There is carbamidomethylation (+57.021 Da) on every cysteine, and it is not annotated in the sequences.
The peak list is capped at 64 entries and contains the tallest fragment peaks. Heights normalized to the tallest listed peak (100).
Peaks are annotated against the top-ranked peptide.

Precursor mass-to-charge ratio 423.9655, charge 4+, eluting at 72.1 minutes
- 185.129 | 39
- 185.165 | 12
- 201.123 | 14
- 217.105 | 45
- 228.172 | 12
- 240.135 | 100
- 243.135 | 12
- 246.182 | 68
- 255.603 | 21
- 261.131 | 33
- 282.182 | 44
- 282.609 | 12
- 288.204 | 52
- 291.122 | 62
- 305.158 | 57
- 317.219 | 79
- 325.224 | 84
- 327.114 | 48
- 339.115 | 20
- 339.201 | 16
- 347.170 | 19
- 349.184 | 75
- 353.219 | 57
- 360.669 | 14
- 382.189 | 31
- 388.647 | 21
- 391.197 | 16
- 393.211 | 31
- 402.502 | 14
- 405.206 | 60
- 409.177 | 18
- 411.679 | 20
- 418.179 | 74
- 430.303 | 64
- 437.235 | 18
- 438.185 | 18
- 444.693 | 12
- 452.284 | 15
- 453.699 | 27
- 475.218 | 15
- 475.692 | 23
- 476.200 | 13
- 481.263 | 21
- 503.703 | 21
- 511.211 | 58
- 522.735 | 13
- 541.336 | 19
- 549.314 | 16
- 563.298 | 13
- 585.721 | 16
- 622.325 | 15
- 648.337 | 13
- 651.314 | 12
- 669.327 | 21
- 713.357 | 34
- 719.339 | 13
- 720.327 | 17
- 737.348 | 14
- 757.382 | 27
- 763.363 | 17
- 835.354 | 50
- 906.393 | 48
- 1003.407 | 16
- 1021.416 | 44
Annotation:
- 246.182: y(2)
- 317.219: y(3)
- 430.303: y(4)
- 240.135: b(3)
- 353.219: b(4)
- 452.284: b(5)
- 720.327: b(7)
- 835.354: b(8)
- 906.393: b(9)
- 1021.416: b(10)
- 228.172: y(2)-H2O
- 541.336: y(5)-H2O
- 1003.407: b(10)-H2O
- 325.224: a(4)
- 282.182: internal PAI
Suggested sequence: APAIVMDDADLELAVK + a sodium ion in place of a proton (+21.982 Da) (site open) (very likely, 90%)
Measured neutral mass: 1691.833 Da

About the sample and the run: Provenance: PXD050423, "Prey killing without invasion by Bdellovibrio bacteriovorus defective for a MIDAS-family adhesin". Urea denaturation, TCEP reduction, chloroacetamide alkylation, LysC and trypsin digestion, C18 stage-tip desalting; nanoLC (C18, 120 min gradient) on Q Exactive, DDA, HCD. Conditions of this sample: organism: Escherichia coli prey with Bdellovibrio bacteriovorus predator; strain: B. bacteriovorus HD100 Δbd0875 on E. coli S17-1; material: empty bdelloplasts enriched by Percoll gradient; genotype: predator deletion of bd0875 (MIDAS adhesin). Peptides were generated by digestion with trypsin. The peptide ions were fragmented by HCD; the mass spectrometer was Q Exactive.